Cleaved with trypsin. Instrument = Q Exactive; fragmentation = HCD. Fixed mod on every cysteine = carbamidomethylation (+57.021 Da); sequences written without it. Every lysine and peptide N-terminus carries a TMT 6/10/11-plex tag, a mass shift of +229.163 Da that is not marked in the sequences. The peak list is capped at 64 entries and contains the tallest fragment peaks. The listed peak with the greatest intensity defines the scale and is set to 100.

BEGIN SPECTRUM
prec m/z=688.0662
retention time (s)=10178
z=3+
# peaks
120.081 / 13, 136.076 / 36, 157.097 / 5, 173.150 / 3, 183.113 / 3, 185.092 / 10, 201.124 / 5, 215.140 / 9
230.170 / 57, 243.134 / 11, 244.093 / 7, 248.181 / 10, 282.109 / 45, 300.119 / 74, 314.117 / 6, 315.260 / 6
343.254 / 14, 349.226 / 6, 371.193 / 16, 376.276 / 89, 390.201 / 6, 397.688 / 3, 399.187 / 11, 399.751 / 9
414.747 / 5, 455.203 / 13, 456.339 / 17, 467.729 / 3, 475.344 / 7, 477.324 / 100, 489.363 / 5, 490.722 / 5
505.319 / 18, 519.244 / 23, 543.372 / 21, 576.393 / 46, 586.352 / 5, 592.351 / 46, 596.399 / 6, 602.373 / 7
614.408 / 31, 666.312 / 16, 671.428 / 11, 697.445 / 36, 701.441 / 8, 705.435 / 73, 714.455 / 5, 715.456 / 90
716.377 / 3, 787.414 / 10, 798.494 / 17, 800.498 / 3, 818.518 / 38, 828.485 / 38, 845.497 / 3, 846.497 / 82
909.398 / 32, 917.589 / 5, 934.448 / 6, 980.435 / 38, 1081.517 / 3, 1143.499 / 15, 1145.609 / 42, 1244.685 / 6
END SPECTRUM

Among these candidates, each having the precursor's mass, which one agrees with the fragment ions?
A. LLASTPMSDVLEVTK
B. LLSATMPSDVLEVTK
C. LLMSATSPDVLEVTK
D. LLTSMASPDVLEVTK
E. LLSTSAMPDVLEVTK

B = LLSATMPSDVLEVTK. The counts of b and y ions that match are 12 for A, 14 for B, 11 for C, 11 for D and 11 for E.

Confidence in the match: 99%
Annotation: internal-PS-CO = 157.097, internal-LS-H2O = 183.113, internal-PS = 185.092, internal-LS = 201.124, internal-LE-CO = 215.140, intact tag = 230.170, internal-LE = 243.134, internal-PSD-H2O = 282.109, internal-PSD = 300.119, a_1 = 315.260, b_1 = 343.254, y_1 = 376.276, internal-PSDV = 399.187, b_2 = 456.339, y_2 = 477.324, b_3 = 543.372, y_3 = 576.393, b_4-H2O = 596.399, b_4 = 614.408, b_5-H2O = 697.445, y_4 = 705.435, b_5 = 715.456, y_5 = 818.518, b_6-H2O = 828.485, b_6 = 846.497, y_6 = 917.589, b_9 = 1145.609, b_10 = 1244.685